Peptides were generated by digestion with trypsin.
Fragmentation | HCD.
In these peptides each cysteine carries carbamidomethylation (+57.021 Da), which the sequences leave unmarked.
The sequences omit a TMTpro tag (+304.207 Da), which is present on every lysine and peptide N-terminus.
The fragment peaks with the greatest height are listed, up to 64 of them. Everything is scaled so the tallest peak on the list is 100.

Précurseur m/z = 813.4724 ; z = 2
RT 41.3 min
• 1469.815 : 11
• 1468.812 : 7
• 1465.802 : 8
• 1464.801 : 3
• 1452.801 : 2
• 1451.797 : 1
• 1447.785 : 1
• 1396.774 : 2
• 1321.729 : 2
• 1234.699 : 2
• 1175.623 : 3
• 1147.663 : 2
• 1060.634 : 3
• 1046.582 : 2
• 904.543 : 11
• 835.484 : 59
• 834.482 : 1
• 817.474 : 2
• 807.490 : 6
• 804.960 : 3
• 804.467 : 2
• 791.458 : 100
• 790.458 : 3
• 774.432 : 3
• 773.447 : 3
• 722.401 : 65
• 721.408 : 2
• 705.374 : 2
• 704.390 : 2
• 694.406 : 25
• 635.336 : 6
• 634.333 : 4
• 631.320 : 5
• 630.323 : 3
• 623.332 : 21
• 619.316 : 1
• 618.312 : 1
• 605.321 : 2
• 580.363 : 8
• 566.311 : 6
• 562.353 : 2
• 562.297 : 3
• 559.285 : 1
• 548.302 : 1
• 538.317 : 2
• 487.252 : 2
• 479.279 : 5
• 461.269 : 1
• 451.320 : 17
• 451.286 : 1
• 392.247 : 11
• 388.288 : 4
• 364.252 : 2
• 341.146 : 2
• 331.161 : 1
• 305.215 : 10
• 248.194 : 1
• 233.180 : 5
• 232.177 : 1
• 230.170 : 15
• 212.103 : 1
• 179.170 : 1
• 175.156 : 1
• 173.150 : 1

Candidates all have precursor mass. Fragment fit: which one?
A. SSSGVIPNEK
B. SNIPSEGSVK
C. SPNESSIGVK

Choose A, SSSGVIPNEK.

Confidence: very strong, 99%
Peak annotations:
- PN internal, 212.10
- tag ion, 305.22
- SSGV internal, 331.16
- PNE internal, 341.15
- a1, 364.25
- b1, 392.25
- a2, 451.29
- y1, 451.32
- b2-H2O, 461.27
- b2, 479.28
- a3, 538.32
- b3-H2O, 548.30
- y2-H2O, 562.35
- b3, 566.31
- y2, 580.36
- b4-H2O, 605.32
- b4, 623.33
- y3, 694.41
- b5-H2O, 704.39
- b5, 722.40
- y4-H2O, 773.45
- y4-NH3, 774.43
- y4, 791.46
- parent-H2O(2+), 804.47
- parent-NH3(2+), 804.96
- a6, 807.49
- b6-H2O, 817.47
- b6, 835.48
- y5, 904.54
- b8, 1046.58
- y7, 1060.63
- y8, 1147.66
- b9, 1175.62
- y9, 1234.70